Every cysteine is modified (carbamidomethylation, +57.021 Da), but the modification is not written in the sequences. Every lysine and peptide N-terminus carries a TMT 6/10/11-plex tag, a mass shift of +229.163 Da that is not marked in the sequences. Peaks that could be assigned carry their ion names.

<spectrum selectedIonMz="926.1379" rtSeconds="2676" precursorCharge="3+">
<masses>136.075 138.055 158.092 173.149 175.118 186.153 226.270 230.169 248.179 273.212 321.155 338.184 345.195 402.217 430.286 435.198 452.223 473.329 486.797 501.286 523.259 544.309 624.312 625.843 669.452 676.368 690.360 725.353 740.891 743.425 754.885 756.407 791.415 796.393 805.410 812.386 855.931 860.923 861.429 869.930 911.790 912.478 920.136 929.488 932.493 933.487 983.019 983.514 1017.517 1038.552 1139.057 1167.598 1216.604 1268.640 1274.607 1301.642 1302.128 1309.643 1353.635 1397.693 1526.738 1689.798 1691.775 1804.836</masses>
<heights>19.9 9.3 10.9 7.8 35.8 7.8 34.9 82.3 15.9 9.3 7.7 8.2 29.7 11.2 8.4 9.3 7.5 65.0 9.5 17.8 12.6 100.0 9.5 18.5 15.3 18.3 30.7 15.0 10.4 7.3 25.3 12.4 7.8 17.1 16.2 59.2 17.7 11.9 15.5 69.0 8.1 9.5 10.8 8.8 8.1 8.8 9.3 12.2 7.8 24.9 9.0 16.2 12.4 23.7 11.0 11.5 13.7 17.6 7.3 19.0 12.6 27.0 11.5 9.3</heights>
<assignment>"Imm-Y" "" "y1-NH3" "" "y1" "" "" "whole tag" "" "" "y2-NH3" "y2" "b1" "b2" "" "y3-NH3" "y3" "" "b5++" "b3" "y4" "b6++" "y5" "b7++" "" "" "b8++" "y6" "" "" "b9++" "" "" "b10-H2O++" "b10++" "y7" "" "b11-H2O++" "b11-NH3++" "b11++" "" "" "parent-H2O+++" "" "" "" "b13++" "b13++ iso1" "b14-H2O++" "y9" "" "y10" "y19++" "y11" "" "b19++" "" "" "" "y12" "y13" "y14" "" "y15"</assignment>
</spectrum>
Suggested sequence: DGVNKDYEETELISTTANYR
Match probability: 99%
Bonds covered: 17 of 19 | Protein: Protein Red (IK, Q13123)

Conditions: The sample is from Homo sapiens. Conditions of this sample: strain: SaOS-2; material: osteosarcoma cells; tmt mix: MST4 overexpression and empty vector control, three replicates each. Protease: trypsin. Instrument used: Orbitrap Fusion. Fragmentation used: HCD.